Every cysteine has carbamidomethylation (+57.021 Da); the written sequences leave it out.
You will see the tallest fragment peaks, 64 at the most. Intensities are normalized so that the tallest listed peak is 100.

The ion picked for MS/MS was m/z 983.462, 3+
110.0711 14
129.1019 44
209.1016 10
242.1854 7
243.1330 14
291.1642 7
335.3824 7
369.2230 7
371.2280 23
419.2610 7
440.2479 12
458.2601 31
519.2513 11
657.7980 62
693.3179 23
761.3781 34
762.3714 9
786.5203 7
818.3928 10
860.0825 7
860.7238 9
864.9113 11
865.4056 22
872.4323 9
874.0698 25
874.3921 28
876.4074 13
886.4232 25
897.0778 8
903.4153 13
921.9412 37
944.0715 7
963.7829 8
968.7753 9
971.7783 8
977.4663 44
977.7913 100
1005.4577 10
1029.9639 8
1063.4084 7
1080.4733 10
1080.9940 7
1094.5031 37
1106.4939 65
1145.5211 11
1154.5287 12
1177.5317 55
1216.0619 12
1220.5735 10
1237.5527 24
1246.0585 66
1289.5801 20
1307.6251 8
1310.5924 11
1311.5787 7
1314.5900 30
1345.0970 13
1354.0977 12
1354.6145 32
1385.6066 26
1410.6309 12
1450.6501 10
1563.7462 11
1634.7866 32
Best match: KLESPSFTGTGDTEIAHATEDLENNGSK (0.99)
PTMs: none
Explained intensity: 79%
Protein: RNA cytosine C(5)-methyltransferase NSUN2 (NSUN2, Q08J23)
Protein positions: 470-497
Measured neutral mass: 2947.364 Da
Order not shown by the fragments: P5-F7, G9-D12, T13-E14, L22-E23, G26-K28
Assignments:
  291.1642 y3
  519.2513 y5
  761.3781 y7
  876.4074 y8
  1005.4577 y9
  1106.4939 y10
  1177.5317 y11
  1314.5900 y12
  657.7980 y12²⁺
  1385.6066 y13
  693.3179 y13²⁺
  864.9113 y16²⁺
  1029.9639 y20²⁺
  1080.4733 y21²⁺
  1246.0585 y24²⁺
  1289.5801 y25²⁺
  1354.0977 y26²⁺
  1410.6309 y27²⁺
  242.1854 b2
  371.2280 b3
  458.2601 b4
  1220.5735 b12
  1450.6501 b14
  1563.7462 b15
  1634.7866 b16
  886.4232 b17²⁺
  921.9412 b18²⁺
  1094.5031 b21²⁺
  129.1019 y1-H2O
  1145.5211 y22-NH3²⁺
  1237.5527 y24-NH3²⁺
  1345.0970 y26-H2O²⁺
  440.2479 b4-H2O
  977.4663 p-H2O³⁺
  977.7913 p-NH3³⁺
  209.1016 internal AH
  243.1330 internal LE
  110.0711 H immonium
  865.4056 y16²⁺ isotope

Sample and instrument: The sample derives from Homo sapiens. The data were collected using HCD fragmentation.